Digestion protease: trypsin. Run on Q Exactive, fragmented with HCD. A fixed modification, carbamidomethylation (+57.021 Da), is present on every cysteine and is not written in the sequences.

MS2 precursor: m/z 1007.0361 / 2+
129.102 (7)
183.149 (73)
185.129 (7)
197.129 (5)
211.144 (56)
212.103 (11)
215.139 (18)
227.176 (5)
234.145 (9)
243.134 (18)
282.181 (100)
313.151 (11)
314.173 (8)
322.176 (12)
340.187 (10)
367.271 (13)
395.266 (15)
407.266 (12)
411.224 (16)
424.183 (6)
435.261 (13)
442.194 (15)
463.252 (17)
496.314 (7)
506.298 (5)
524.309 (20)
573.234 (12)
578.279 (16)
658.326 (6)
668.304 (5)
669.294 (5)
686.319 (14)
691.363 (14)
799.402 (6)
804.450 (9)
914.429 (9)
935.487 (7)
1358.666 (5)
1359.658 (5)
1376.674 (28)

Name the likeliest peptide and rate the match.
1. ELPIALPNTEMLLDTQSK	99%

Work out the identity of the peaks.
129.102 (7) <y1-H2O>
183.149 (73) <unknown>
185.129 (7) <unknown>
197.129 (5) <unknown>
211.144 (56) <unknown>
212.103 (11) <unknown>
215.139 (18) <a2>
227.176 (5) <unknown>
234.145 (9) <y2>
243.134 (18) <b2>
282.181 (100) <PIA internal>
313.151 (11) <PNT internal>
314.173 (8) <unknown>
322.176 (12) <b3-H2O>
340.187 (10) <b3>
367.271 (13) <unknown>
395.266 (15) <LPIA internal>
407.266 (12) <unknown>
411.224 (16) <unknown>
424.183 (6) <unknown>
435.261 (13) <b4-H2O>
442.194 (15) <PNTE internal>
463.252 (17) <y4>
496.314 (7) <a5>
506.298 (5) <b5-H2O>
524.309 (20) <b5>
573.234 (12) <PNTEM internal>
578.279 (16) <y5>
658.326 (6) <unknown>
668.304 (5) <unknown>
669.294 (5) <unknown>
686.319 (14) <PNTEML internal>
691.363 (14) <y6>
799.402 (6) <unknown>
804.450 (9) <y7>
914.429 (9) <unknown>
935.487 (7) <y8>
1358.666 (5) <y12-H2O>
1359.658 (5) <y12-NH3>
1376.674 (28) <y12>